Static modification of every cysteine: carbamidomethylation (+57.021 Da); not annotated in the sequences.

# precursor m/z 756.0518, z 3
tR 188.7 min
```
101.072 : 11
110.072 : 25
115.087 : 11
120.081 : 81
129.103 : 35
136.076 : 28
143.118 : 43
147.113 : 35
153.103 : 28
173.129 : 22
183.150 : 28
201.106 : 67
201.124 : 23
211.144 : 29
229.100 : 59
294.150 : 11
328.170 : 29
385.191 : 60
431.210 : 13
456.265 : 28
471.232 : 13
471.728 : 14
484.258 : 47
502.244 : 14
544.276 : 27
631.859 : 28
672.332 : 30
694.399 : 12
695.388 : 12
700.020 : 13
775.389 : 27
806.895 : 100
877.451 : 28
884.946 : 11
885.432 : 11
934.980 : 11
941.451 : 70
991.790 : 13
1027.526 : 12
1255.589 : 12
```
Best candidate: GIPMVGVPLFADQPDNIAHM[Oxidation]K
Confidence: good, 90%
PTMs: oxidation on M20; Mass error: +2.2 ppm; Intensity explained: 53%; Backbone bonds with an ion: 8 of 20; Species: Homo sapiens; Observed mass: 2265.134 Da; Residues the ladder does not order: G1-V5, G6-V7, P8-F10, A11-Q13, P14-I17
Identified fragments: y1 147.11 | y2 294.15 | y3 431.21 | y4 502.24 | y8 941.45 | y8^2 471.23 | y11 1255.59 | y14^2 806.90 | y16^2 884.95 | y1-H2O 129.10 | b2-H2O 153.10 | a2 143.12 | internal PMV 328.17 | internal PMVG 385.19 | internal PLFAD 544.28 | imm(Q) 101.07 | imm(H) 110.07 | imm(F) 120.08

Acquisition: Sample source (organism): Homo sapiens. Sample details: method: Q Exactive, LC-MS/MS. Fragmentation by HCD.